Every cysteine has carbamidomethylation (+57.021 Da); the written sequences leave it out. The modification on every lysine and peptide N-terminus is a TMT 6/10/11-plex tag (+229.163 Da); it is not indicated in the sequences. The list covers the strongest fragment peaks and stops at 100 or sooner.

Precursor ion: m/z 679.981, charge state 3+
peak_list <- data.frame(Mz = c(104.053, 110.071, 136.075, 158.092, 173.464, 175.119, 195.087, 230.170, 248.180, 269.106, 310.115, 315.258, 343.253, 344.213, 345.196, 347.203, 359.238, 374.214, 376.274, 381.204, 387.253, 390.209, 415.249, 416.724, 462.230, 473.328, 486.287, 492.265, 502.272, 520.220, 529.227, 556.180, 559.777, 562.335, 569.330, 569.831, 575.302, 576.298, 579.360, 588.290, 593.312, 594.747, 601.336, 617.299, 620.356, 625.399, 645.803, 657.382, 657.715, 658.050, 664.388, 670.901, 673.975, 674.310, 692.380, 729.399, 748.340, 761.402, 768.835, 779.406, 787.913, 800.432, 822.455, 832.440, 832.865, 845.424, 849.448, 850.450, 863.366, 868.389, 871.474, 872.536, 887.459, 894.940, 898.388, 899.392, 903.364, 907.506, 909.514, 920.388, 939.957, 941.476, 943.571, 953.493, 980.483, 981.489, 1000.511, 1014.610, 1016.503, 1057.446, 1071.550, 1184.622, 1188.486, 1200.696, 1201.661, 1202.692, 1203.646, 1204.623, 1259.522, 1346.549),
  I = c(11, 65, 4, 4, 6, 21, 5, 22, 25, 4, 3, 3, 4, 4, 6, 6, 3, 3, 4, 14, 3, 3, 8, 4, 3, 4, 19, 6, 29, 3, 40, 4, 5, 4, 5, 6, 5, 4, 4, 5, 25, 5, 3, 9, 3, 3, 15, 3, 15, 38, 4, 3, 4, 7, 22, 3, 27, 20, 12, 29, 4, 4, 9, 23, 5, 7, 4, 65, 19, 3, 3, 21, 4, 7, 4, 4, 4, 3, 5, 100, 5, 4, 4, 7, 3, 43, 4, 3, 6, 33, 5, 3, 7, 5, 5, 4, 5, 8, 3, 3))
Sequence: DFTVSAMHGDMDQAQR
Reliability: 99%
Formula: C81[13C]4H133N24[15N]O29S2
From protein: ATP-dependent RNA helicase eIF4A (CTHT_0067210, G0SGQ7)
Position in protein: 287-302
Protein's organism: Chaetomium thermophilum
Observed mass: 2036.921 Da
Annotation:
imm(M): 104.053
imm(H): 110.071
y1-NH3: 158.092
y1: 175.119
int(HG): 195.087
cleaved tag: 230.170
int(MH): 269.106
int(HGD): 310.115
b1: 345.196
y3: 374.214
b2: 492.265
y4: 502.272
y9-H2O^2: 520.220
y9^2: 529.227
b8^2: 559.777
b3-H2O: 575.302
b9^2: 588.290
b3: 593.312
y10^2: 594.747
y5: 617.299
b10^2: 645.803
a4: 664.388
parent-H2O^3: 673.975
parent-NH3^3: 674.310
b4: 692.380
y6: 748.340
b5-H2O: 761.402
b12^2: 768.835
b5: 779.406
a6: 822.455
b6-H2O: 832.440
b13^2: 832.865
b6: 850.450
y7: 863.366
b14^2: 868.389
y8-NH3: 903.364
y8: 920.388
a7: 953.493
b7: 981.489
y9: 1057.446
y10: 1188.486
y11: 1259.522
y12: 1346.549

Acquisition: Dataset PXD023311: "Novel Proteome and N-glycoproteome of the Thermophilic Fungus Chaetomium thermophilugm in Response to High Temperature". Material from Thermochaetoides thermophila was analysed. Recorded for this sample: strain: CGMCC 3.17990; material: mycelium; medium: CCM medium; time: 3 days growth; temperature: 30, 50 and 55 °C mixed in one TMT set; fraction: 2. The digest was prepared with trypsin. The fragmentation method was HCD, and the measurements were made on Q Exactive Plus.